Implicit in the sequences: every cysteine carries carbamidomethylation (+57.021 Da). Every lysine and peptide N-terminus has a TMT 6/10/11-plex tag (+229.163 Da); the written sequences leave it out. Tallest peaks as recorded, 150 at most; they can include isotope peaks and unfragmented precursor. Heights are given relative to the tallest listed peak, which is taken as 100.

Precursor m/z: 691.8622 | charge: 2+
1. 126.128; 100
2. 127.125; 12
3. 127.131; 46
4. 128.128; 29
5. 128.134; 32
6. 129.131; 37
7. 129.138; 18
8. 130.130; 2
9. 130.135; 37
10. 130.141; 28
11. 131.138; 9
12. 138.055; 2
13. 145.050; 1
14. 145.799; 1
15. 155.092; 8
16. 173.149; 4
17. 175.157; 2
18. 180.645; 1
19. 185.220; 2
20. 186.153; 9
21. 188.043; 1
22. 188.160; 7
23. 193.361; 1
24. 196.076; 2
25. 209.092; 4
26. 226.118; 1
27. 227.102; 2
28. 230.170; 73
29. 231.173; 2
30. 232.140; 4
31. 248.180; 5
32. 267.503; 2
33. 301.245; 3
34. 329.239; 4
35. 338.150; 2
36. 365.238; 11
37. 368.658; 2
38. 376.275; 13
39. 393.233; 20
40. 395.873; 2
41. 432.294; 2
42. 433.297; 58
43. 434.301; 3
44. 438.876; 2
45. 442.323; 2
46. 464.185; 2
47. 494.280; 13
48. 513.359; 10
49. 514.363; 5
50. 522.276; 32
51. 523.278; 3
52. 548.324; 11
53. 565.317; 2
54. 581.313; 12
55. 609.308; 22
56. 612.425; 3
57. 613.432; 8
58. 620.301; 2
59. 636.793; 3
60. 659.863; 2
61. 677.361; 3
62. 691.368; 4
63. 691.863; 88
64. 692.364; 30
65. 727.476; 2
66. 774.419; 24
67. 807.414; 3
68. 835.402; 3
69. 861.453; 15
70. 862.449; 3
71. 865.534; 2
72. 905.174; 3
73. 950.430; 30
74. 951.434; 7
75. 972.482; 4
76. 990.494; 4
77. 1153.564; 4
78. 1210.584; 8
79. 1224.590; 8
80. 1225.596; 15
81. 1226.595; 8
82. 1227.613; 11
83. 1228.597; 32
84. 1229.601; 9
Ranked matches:
- YESPEN[Deamidated]GK [99%]
Modifications: deamidation on N6; Elemental formula: C55[13C]8H97N11[15N]2O21; Monoisotopic mass: 1381.7131 Da; Precursor mass error: -2.4 ppm; Backbone bonds with an ion: 7 of 7; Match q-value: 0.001; Species: Homo sapiens; Precursor neutral mass: 1381.710 Da; Order not fixed by the main ion series: none
Fragment ions: y1 376.275, y2 433.297, y3 548.324, y4 677.361, y5 774.419, y6 861.453, y7 990.494, b1 393.233, b2 522.276, b3 609.308, b5 835.402, b6 950.430, y7-H2O 972.482, a1 365.238, a2 494.280, a3 581.313, a5 807.414, p^2 691.863, int(PE-H2O) 209.092, int(PE) 227.102, cleaved tag 230.170, tag reporter 126.128, tag reporter 127.125, tag reporter 127.131, tag reporter 128.128, tag reporter 128.134, tag reporter 129.131, tag reporter 129.138, tag reporter 130.130, tag reporter 130.135, tag reporter 130.141, tag reporter 131.138, cleaved tag M+1 231.173, y2 M+1 434.301, b2 M+1 523.278, p^2 M+1 692.364, y6 M+1 862.449, b6 M+1 951.434

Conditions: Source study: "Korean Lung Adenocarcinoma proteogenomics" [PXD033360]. Material from Homo sapiens was analysed. Sample conditions: material: lung tissue; clinical group: never-smoker lung adenocarcinoma without EGFR or ALK alteration; extract: tryptic peptides, high-pH reversed-phase fraction, global proteome; fraction: 16. Peptides were generated by digestion with trypsin. These are HCD spectra acquired on Q Exactive.